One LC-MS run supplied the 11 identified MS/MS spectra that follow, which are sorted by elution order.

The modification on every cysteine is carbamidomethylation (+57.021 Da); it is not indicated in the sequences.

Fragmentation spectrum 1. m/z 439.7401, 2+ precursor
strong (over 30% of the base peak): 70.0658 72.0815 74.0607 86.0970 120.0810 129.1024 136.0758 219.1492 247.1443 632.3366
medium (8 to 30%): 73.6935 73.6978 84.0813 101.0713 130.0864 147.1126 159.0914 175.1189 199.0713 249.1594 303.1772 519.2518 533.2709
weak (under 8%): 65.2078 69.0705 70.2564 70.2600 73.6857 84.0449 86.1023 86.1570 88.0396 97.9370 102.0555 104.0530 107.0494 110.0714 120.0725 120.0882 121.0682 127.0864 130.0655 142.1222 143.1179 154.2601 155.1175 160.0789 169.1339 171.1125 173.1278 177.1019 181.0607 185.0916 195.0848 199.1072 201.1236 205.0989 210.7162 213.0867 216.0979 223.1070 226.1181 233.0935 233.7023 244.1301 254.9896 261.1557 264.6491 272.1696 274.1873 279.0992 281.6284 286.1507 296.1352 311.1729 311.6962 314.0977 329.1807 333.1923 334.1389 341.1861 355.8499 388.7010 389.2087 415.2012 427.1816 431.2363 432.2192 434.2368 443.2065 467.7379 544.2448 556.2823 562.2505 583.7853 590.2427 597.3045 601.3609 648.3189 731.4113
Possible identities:
- FVLSEQR: 99%
Modifications: none
Molecular formula: C39H63N11O12
Theoretical neutral mass: 877.4658 Da
Fragment assignments:
imm. V 72.0815
imm. E-H2O 84.0449
imm. L/I 86.0970
imm. Q 101.0713
imm. E 102.0555
imm. F 120.0810
internal-LS-CO 173.1278
y1 175.1189
internal-LS 201.1236
a2 219.1492
b2 247.1443
y2-NH3 286.1507
y2 303.1772
y3 432.2192
y4 519.2518
y5 632.3366
y6 731.4113

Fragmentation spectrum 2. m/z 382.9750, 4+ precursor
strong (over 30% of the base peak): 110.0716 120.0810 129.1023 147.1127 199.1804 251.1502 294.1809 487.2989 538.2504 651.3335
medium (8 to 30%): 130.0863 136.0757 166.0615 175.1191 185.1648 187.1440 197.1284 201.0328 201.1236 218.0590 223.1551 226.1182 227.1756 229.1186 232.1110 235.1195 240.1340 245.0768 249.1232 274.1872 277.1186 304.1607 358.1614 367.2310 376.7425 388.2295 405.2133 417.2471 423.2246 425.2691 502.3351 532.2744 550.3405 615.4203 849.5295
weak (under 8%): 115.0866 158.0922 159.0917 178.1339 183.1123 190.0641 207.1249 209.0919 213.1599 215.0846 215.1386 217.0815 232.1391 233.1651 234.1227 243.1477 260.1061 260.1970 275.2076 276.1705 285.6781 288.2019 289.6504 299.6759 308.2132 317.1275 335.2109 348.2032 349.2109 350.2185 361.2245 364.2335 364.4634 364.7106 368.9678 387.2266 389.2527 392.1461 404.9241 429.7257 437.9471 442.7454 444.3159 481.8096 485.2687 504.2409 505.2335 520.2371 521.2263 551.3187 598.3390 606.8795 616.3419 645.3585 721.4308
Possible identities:
- GCVIHLPHLLNKK: 99%
Modifications: only the fixed ones
Molecular formula: C69H117N21O16S
Theoretical neutral mass: 1527.8708 Da
Fragment assignments:
imm. H 110.0716
y1-H2O 129.1023
y1-NH3 130.0863
y1 147.1127
a2 190.0641
b2 218.0590
y2 275.2076
y5++ 308.2132
b3 317.1275
y9+++ 367.2310
y6++ 376.7425
y3 389.2527
y10+++ 404.9241
y7++ 425.2691
y11+++ 437.9471
y8++ 481.8096
y4 502.3351
y9++ 550.3405
y10++ 606.8795
y5 615.4203
y7 849.5295

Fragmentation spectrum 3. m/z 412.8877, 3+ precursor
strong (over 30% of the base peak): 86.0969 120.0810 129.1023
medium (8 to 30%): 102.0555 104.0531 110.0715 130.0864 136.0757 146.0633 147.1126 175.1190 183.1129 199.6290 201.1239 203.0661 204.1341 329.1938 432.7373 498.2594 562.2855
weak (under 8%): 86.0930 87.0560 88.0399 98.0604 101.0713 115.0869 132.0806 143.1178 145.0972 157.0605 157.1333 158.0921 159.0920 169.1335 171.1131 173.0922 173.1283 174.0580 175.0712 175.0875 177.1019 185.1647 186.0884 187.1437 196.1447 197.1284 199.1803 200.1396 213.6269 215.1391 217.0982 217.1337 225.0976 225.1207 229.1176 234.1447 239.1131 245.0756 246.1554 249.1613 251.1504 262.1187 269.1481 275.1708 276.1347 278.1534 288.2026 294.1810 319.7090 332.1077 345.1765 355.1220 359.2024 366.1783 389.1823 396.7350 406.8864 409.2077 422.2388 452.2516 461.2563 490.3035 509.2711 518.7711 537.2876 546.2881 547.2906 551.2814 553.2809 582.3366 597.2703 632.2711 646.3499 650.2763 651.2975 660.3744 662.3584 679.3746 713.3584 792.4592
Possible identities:
- ISDEIKEFAGK: 99%
Modifications: none
Molecular formula: C55H89N13O19
Theoretical neutral mass: 1235.6398 Da
Fragment assignments:
imm. L/I 86.0969
imm. D 88.0399
imm. E 102.0555
imm. F 120.0810
y1-H2O 129.1023
y1-NH3 130.0864
y1 147.1126
a2 173.1283
internal-SD-CO 175.0712
b2-H2O 183.1129
b2 201.1239
internal-SD 203.0661
y2 204.1341
internal-DE 245.0756
y3 275.1708
internal-FAG 276.1347
internal-SDE 332.1077
y7++ 396.7350
precursor-H2O+++ 406.8864
y4 422.2388
y8-H2O++ 452.2516
y8++ 461.2563
y9++ 518.7711
y5 551.2814
y10-H2O++ 553.2809
y10++ 562.2855
y6-NH3 662.3584
y6 679.3746
y7 792.4592

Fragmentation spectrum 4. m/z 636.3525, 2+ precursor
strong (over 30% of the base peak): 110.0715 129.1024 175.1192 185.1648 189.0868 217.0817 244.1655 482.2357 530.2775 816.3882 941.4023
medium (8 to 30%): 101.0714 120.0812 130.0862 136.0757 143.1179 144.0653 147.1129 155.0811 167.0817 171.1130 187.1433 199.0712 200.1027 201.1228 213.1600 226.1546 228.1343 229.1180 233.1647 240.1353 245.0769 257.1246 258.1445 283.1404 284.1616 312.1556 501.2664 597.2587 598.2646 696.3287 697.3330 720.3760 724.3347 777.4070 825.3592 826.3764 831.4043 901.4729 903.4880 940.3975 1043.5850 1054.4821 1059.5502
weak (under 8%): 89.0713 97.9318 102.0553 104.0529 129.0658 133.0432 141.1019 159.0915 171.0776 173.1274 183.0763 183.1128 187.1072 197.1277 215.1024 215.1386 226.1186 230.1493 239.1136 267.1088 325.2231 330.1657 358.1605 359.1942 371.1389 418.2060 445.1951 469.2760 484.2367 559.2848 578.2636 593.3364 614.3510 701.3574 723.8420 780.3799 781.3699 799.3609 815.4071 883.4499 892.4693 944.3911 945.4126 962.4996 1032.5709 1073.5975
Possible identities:
- IVPGQYLAADPK: 99%
Modifications: none
Molecular formula: C59H94N14O17
Theoretical neutral mass: 1270.6921 Da
Fragment assignments:
imm. Q 101.0714
y1-H2O 129.1024
y1-NH3 130.0862
imm. Y 136.0757
y1 147.1129
a2 185.1648
b2 213.1600
y2-H2O 226.1546
y2 244.1655
internal-PGQ 283.1404
y3 359.1942
y5-NH3 484.2367
y5 501.2664
y10++ 530.2775
internal-PGQYL 559.2848
y6 614.3510
y7 777.4070
y9 962.4996
y10 1059.5502

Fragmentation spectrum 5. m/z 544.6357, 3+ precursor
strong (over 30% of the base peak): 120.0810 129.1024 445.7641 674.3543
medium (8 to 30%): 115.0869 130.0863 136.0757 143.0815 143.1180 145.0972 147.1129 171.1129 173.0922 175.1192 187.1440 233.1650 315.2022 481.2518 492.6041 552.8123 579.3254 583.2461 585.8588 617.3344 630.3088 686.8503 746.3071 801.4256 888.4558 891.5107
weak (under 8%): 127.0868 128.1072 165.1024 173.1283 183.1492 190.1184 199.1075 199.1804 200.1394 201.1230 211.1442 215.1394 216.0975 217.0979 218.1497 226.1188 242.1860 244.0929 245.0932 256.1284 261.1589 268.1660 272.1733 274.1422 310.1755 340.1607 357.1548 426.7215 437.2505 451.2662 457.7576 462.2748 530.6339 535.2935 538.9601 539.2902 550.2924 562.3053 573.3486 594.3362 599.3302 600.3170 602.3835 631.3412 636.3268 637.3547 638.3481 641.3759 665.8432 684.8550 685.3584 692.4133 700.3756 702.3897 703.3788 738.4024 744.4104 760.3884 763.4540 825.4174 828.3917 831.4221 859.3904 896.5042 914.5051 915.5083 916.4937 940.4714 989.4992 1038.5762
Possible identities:
- KGSAHIFQALQYLR: 90%
Modifications: none
Molecular formula: C75H118N22O19
Theoretical neutral mass: 1630.8944 Da
Fragment assignments:
imm. F 120.0810
imm. Y 136.0757
y1 175.1192
b3-NH3 256.1284
b8-NH3++ 426.7215
y3 451.2662
b5 481.2518
precursor-NH3+++ 538.9601
precursor-NH3+++ iso1 539.2902
y4-NH3 562.3053
y4 579.3254
b6 594.3362
y5 692.4133
y6 763.4540
y7 891.5107
y8 1038.5762

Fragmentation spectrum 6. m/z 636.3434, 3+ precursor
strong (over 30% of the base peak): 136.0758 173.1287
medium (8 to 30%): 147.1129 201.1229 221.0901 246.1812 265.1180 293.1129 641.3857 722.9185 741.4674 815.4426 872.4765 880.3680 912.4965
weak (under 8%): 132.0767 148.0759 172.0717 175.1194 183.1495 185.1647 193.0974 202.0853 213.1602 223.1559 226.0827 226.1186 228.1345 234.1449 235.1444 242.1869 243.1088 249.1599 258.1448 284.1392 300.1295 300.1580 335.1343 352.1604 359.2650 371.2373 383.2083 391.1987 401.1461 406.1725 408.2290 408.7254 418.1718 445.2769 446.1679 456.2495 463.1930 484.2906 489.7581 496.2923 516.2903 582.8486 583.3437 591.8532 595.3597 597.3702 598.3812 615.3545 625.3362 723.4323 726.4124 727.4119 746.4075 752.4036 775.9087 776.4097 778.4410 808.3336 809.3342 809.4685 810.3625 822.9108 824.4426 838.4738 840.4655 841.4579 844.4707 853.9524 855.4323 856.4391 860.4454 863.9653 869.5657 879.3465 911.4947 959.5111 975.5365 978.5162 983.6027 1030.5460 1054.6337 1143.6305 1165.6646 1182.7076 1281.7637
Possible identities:
- YGNQYVQANKPWVLVK: 99%
Modifications: none
Molecular formula: C90H135N23O23
Theoretical neutral mass: 1906.0101 Da
Fragment assignments:
imm. Y 136.0758
y1 147.1129
internal-GN 172.0717
internal-VL-CO 185.1647
a2 193.0974
internal-VL 213.1602
b2 221.0901
internal-VQ 228.1345
internal-NQ 243.1088
y2 246.1812
internal-PW 284.1392
internal-GNQ 300.1295
b3 335.1343
y3 359.2650
y6++ 371.2373
internal-PWV 383.2083
internal-QYV 391.1987
internal-NQY 406.1725
b4-NH3 446.1679
b4 463.1930
internal-PWVL 496.2923
y10-NH3++ 583.3437
y10++ 591.8532
internal-PWVLV 595.3597
y11++ 641.3857
y12++ 722.9185
y6 741.4674
y13-NH3++ 778.4410
b14-NH3++ 822.9108
y15-NH3++ 863.9653
y7 869.5657
y15++ 872.4765
y8 983.6027
y9 1054.6337
y10-NH3 1165.6646
y10 1182.7076
y11 1281.7637

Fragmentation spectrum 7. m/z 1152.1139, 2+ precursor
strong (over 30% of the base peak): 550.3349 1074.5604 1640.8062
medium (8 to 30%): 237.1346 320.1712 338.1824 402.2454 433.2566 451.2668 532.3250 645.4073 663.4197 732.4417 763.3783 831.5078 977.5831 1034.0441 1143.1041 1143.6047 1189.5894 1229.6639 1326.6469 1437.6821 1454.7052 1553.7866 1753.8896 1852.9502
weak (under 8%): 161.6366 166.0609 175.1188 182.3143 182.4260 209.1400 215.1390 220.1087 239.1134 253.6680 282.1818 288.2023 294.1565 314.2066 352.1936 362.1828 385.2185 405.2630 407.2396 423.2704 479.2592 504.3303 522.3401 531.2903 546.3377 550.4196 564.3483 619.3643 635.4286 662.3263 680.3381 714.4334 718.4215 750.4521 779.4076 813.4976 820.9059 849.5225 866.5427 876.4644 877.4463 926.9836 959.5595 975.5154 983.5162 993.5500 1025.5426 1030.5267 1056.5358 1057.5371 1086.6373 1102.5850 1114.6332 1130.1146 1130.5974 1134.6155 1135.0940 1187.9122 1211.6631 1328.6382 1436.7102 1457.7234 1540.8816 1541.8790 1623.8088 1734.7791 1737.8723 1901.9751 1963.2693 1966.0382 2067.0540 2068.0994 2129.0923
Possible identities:
- VHTIVISVQHDPTITMENLR: 99%
Modifications: none
Molecular formula: C100H167N29O31S
Theoretical neutral mass: 2302.2104 Da
Fragment assignments:
y1 175.1188
a2 209.1400
internal-TI 215.1390
b2 237.1346
internal-HT 239.1134
y2 288.2023
internal-TIV 314.2066
b3-H2O 320.1712
b3 338.1824
y3-NH3 385.2185
y3 402.2454
a4 423.2704
b4-H2O 433.2566
b4 451.2668
a5 522.3401
y4 531.2903
b5-H2O 532.3250
b5 550.3349
b6-H2O 645.4073
y5 662.3263
b6 663.4197
b7-H2O 732.4417
b7 750.4521
y6 763.3783
y14++ 820.9059
b8-H2O 831.5078
b8 849.5225
y7 876.4644
y15++ 877.4463
y16++ 926.9836
b9-H2O 959.5595
b9 977.5831
y17++ 983.5162
y18-NH3++ 1025.5426
y18++ 1034.0441
y9-NH3 1057.5371
y9 1074.5604
a10 1086.6373
y19++ 1102.5850
b10 1114.6332
precursor-H2O++ 1143.1041
precursor-NH3++ 1143.6047
y10 1189.5894
b11-H2O 1211.6631
b11 1229.6639
y11 1326.6469
y12-H2O 1436.7102
y12-NH3 1437.6821
y12 1454.7052
y13 1553.7866
y14 1640.8062
y15 1753.8896
y16 1852.9502
b17 1901.9751
y17 1966.0382
b19 2129.0923

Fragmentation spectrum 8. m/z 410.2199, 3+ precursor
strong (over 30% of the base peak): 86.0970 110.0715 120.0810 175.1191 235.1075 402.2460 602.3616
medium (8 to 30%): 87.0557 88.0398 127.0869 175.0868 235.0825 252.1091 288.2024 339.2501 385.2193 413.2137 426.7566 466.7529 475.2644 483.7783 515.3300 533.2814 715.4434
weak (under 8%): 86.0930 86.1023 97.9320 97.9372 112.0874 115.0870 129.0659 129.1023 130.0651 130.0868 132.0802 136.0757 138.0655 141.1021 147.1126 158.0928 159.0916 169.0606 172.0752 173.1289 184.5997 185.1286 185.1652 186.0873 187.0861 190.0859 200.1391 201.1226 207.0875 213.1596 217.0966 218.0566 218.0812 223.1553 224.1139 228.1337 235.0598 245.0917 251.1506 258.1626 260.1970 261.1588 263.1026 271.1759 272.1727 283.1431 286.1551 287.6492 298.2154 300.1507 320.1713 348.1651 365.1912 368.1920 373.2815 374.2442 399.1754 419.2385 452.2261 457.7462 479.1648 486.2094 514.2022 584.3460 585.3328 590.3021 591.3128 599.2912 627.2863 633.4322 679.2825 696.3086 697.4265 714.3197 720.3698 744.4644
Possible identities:
- DFNHLSLNLR: 99%
Modifications: none
Molecular formula: C54H85N17O16
Theoretical neutral mass: 1227.6360 Da
Fragment assignments:
imm. L/I 86.0970
imm. N 87.0557
a1 88.0398
imm. H 110.0715
imm. R-NH3 112.0874
imm. F 120.0810
y1-NH3 158.0928
internal-LS-CO 173.1289
y1 175.1191
internal-LN-CO 200.1391
internal-LS 201.1226
internal-HL-CO 223.1553
internal-NH-CO 224.1139
internal-LN 228.1337
a2 235.1075
b2-H2O 245.0917
internal-HL 251.1506
internal-NH 252.1091
b2 263.1026
y2-NH3 271.1759
y2 288.2024
internal-NHL 365.1912
y3-NH3 385.2193
internal-FNH 399.1754
y3 402.2460
y7++ 426.7566
internal-NHLS 452.2261
y8-NH3++ 475.2644
y8++ 483.7783
a4 486.2094
b4 514.2022
y4 515.3300
y5-H2O 584.3460
y5-NH3 585.3328
a5 599.2912
y5 602.3616
b5 627.2863
b6-H2O 696.3086
b6 714.3197
y6 715.4434

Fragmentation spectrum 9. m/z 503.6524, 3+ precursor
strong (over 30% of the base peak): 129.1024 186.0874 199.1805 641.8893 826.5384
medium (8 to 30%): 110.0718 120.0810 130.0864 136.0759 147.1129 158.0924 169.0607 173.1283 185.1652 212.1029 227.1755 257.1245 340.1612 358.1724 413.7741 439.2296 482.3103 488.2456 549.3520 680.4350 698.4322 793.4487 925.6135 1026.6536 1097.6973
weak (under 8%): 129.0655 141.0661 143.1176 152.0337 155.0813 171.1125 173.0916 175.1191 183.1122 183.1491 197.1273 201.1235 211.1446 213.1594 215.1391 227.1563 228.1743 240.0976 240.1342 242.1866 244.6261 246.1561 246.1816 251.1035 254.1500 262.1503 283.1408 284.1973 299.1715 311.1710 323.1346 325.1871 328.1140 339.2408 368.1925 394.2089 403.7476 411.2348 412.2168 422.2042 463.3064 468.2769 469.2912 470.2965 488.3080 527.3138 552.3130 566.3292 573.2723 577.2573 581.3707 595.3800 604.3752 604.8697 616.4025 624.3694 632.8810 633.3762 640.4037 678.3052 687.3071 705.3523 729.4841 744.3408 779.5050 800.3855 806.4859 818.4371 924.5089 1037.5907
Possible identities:
- LLGQATVPLKELVK: 99%
Modifications: none
Molecular formula: C70H125N17O19
Theoretical neutral mass: 1507.9338 Da
Fragment assignments:
y1-H2O 129.1024
y1-NH3 130.0864
internal-LG-CO 143.1176
y1 147.1129
internal-AT-H2O 155.0813
internal-GQ-CO 158.0924
internal-LG 171.1125
internal-AT 173.0916
internal-TV-CO 173.1283
internal-TV-H2O 183.1122
internal-PL-CO 183.1491
internal-LV-CO 185.1652
internal-GQ 186.0874
internal-VP 197.1273
a2 199.1805
internal-TV 201.1235
internal-PL 211.1446
internal-LV 213.1594
b2 227.1755
internal-LK 242.1866
y2 246.1816
internal-GQA 257.1245
b3 284.1973
internal-LGQ 299.1715
internal-PLK 339.2408
internal-GQAT 358.1724
y7++ 413.7741
y8++ 463.3064
y4-H2O 470.2965
y4 488.3080
y10++ 549.3520
b6-H2O 566.3292
y11-H2O++ 604.3752
y11-NH3++ 604.8697
y5 616.4025
y12-H2O++ 632.8810
y12-NH3++ 633.3762
y12++ 641.8893
internal-PLKELV 680.4350
y13++ 698.4322
y6 729.4841
y7 826.5384
y8 925.6135
y9 1026.6536
y10 1097.6973

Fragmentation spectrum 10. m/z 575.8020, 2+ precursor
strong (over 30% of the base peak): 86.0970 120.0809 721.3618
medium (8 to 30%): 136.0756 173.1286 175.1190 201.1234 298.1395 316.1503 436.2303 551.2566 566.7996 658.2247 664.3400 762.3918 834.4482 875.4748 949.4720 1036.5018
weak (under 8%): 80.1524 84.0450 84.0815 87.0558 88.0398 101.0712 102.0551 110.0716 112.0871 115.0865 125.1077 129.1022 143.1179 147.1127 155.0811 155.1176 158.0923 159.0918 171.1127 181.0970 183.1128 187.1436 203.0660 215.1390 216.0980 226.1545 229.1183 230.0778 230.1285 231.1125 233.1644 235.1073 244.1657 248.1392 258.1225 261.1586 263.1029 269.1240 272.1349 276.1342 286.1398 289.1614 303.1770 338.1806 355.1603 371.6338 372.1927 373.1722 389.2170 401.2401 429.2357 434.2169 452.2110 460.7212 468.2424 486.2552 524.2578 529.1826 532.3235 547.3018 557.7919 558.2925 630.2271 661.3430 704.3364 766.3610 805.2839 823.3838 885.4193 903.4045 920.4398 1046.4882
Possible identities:
- QFLTNLMQR: 90%
Modifications: none
Molecular formula: C50H83N15O14S
Theoretical neutral mass: 1149.5965 Da
Fragment assignments:
imm. Q-NH3 84.0450
imm. L/I 86.0970
imm. N 87.0558
a1 101.0712
imm. R-NH3 112.0871
imm. F 120.0809
y1-NH3 158.0923
y1 175.1190
a2 248.1392
b2-H2O 258.1225
b2 276.1342
y2 303.1770
b3-NH3 372.1927
b3 389.2170
y7-H2O++ 429.2357
y3 434.2169
y4 547.3018
precursor-H2O++ 566.7996
y5 661.3430
y6 762.3918
y7 875.4748
Looks chimeric with: LSDLGIDFNR (2+, m/z 575.30): b2 201.1234, y2 289.1614, b3 316.1503, y3 436.2303, b5 486.2552, y4 551.2566, y5 664.3400, y6 721.3618, y7 834.4482, y8 949.4720, y9 1036.5018

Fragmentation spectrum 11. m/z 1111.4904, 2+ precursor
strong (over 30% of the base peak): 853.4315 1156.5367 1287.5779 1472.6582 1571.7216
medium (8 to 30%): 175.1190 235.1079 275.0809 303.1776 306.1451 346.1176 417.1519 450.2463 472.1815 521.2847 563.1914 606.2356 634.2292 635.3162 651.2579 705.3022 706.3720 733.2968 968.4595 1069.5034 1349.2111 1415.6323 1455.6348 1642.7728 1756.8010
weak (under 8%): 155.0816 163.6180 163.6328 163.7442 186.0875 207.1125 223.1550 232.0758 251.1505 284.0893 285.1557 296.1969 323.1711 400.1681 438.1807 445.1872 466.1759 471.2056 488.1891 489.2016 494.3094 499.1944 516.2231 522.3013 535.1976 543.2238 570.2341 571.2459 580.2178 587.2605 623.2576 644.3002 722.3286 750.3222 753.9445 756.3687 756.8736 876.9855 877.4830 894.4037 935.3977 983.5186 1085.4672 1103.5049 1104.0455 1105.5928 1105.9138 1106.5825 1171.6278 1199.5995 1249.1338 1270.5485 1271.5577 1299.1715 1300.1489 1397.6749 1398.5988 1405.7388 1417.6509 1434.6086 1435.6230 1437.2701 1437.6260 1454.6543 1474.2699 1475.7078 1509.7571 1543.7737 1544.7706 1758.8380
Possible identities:
- YAACNAVGQMSTDFANAFQR: 99%
Modifications: only the fixed ones
Molecular formula: C94H140N28O31S2
Theoretical neutral mass: 2220.9681 Da
Fragment assignments:
y1 175.1190
internal-NA 186.0875
a2 207.1125
internal-AC 232.0758
b2 235.1079
internal-CN 275.0809
internal-NAV 285.1557
y2 303.1776
b3 306.1451
internal-ACN 346.1176
internal-AACN 417.1519
a4 438.1807
internal-CNAV 445.1872
y3 450.2463
b4 466.1759
y4 521.2847
b5-NH3 563.1914
b5 580.2178
a6 623.2576
b6-NH3 634.2292
y11++ 644.3002
b6 651.2579
y6 706.3720
a7 722.3286
b7-NH3 733.2968
b7 750.3222
y7 853.4315
b9 935.3977
y8 968.4595
y9 1069.5034
y10 1156.5367
y11-NH3 1270.5485
y11-NH3 iso1 1271.5577
y11 1287.5779
y12-NH3 1398.5988
y12 1415.6323
y13-H2O 1454.6543
y13-NH3 1455.6348
y13 1472.6582
y14 1571.7216
y15 1642.7728
y16 1756.8010

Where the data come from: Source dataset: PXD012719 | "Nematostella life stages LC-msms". The specimen is from Nematostella vectensis. The protein sample was treated with trypsin for digestion. The instrument was Q Exactive, and the fragmentation method was HCD.